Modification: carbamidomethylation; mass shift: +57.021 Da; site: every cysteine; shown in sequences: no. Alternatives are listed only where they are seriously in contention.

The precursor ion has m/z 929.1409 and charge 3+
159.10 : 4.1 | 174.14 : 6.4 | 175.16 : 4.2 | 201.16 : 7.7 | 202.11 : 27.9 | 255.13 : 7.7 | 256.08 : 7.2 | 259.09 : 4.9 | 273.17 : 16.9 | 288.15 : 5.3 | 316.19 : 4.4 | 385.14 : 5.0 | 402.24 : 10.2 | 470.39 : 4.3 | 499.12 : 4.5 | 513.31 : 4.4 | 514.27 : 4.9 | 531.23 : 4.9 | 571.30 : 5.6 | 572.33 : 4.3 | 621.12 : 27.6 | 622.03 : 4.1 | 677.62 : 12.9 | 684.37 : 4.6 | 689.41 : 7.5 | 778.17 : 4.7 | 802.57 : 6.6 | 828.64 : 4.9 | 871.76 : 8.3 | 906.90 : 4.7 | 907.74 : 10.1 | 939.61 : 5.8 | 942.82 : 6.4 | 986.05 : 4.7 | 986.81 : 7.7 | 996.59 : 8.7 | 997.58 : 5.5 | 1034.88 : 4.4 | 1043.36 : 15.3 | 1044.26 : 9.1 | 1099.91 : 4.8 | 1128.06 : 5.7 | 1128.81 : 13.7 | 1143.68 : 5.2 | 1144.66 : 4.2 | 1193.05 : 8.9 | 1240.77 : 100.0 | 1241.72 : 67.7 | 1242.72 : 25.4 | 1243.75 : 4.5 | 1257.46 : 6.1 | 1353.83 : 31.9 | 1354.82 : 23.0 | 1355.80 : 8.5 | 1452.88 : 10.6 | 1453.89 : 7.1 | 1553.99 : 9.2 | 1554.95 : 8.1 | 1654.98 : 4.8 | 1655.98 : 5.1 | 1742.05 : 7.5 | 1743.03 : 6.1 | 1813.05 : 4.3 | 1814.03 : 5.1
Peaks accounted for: 288.15 [y2] | 201.16 [y3^2+] | 689.41 [y5] | 802.57 [y6] | 939.61 [y7] | 470.39 [y7^2+] | 996.59 [y8] | 1143.68 [y9] | 1240.77 [y10] | 621.12 [y10^2+] | 1353.83 [y11] | 677.62 [y11^2+] | 1452.88 [y12] | 1553.99 [y13] | 1654.98 [y14] | 1742.05 [y15] | 871.76 [y15^2+] | 1813.05 [y16] | 906.90 [y16^2+] | 942.82 [y17^2+] | 986.05 [y18^2+] | 1043.36 [y19^2+] | 1099.91 [y20^2+] | 1128.06 [y21^2+] | 1257.46 [y23^2+] | 202.11 [b2] | 273.17 [b3] | 402.24 [b4] | 531.23 [b5] | 255.13 [b3-18] | 385.14 [b4-17] | 514.27 [b5-17] | 571.30 [b6-17] | 684.37 [b7-17] | 174.14 [a2] | 1193.05 [b23^2+ or y22^2+] | 997.58 [y8 iso1] | 1144.66 [y9 iso1] | 1241.72 [y10 iso1] | 1354.82 [y11 iso1] | 1453.89 [y12 iso1] | 1554.95 [y13 iso1] | 1655.98 [y14 iso1] | 1743.03 [y15 iso1] | 1814.03 [y16 iso1]
Proposed sequence: NSAEEGLNSAASTTVLPFGHIQCLLR 99%
Mods: only the fixed ones; Chemical formula: C119H193N35O40S; Monoisotopic mass: 2784.3865 Da; Mass error: +5.2 ppm; Explained intensity: 80%; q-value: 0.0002; Neutral mass: 2784.401 Da; Order taken from the database: N1-S2, Q22-C23, L25-R26

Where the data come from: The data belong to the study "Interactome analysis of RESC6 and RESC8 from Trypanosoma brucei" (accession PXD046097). The sample was sourced from Trypanosoma brucei. Conditions of this sample: strain: procyclic form 29-13; material: mitochondrial extract; extract: streptavidin pulldown of biotinylated proteins; genotype: RESC6-TurboID, RESC14 RNAi. Protease: trypsin. Mass spectrometer: Orbitrap Fusion Lumos. Fragmentation method: HCD. The fragment scans are low resolution (about ±0.5 m/z).